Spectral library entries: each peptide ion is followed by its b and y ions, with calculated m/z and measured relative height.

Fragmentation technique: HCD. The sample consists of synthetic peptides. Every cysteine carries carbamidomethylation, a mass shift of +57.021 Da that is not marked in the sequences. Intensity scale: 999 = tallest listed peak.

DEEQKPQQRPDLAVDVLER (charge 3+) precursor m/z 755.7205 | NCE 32
818.444[999](y14++) 245.077[271](b2) 882.492[241](y15++)
175.119[189](y1) 516.314[148](y4) 374.119[139](b3)
946.521[137](y16++) 914.531[82](y8) 502.178[76](b4)
1126.610[65](y10) 1011.042[57](y17++) 924.958[40](b16++)
631.341[40](y5) 732.857[40](b12++) 570.276[36](b9++)
875.424[35](b15++) 769.918[33](y13++) 730.409[31](y6)
304.162[26](y2) 727.326[24](b6) 801.446[23](y7)
641.859[22](y11++) 676.315[21](b11++) 768.376[19](b13++)
630.273[15](b5) 855.384[14](b7) 563.809[11](y10++)
981.500[7](b17++) 1075.564[3](y18++) 417.246[2](y3)

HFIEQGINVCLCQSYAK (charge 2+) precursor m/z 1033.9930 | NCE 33
285.135[999](b2) 398.219[272](b3) 1029.449[247](y8)
1242.561[213](y10) 756.334[206](y6) 1038.537[194](b9)
468.245[193](y4) 655.320[182](b5) 381.213[178](y3)
527.261[163](b4) 218.150[142](y2) 825.425[138](b7)
869.419[125](y7) 147.113[124](y1) 712.341[119](b6)
939.468[111](b8) 596.304[108](y5) 1669.767[97](y14)
1412.666[90](y12) 519.772[87](b9++) 1782.851[77](y15)
1198.567[76](b10)

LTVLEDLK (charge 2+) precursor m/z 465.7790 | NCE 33
716.419[999](y6) 617.350[964](y5) 260.197[813](y2)
817.467[680](y7) 215.139[463](b2) 504.266[445](y4)
375.224[410](y3) 147.113[394](y1) 314.207[74](b3)
671.361[26](b6)

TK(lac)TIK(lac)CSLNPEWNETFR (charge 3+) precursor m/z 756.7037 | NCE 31
175.119[999](y1) 1078.495[659](y8) 852.400[367](y6)
403.219[295](b3) 358.713[286](b5++) 653.315[206](y10++)
302.171[181](b2) 666.321[168](y5) 539.751[163](y8++)
973.962[155](b15++) 1192.538[153](y9) 423.235[140](y3)
552.278[139](y4) 981.442[119](y7) 596.773[117](y9++)
716.419[103](b5) 876.450[98](b6) 708.856[95](b11++)
491.225[77](y7++) 538.786[40](b8++) 438.728[34](b6++)
322.187[28](y2) 1305.622[22](y10) 963.482[17](b7)
1392.654[17](y11) 801.895[8](b12++)

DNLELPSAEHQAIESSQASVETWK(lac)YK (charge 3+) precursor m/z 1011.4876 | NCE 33
230.077[999](b2) 343.161[414](b3) 472.204[365](b4)
1112.562[312](y8) 510.292[275](y3) 1183.599[260](y9)
147.113[215](y1) 797.419[203](y5) 310.176[186](y2)
926.462[178](y6) 1224.588[136](y21++) 696.372[133](y4)
585.288[107](b5) 1032.505[86](y17++) 864.428[81](y14++)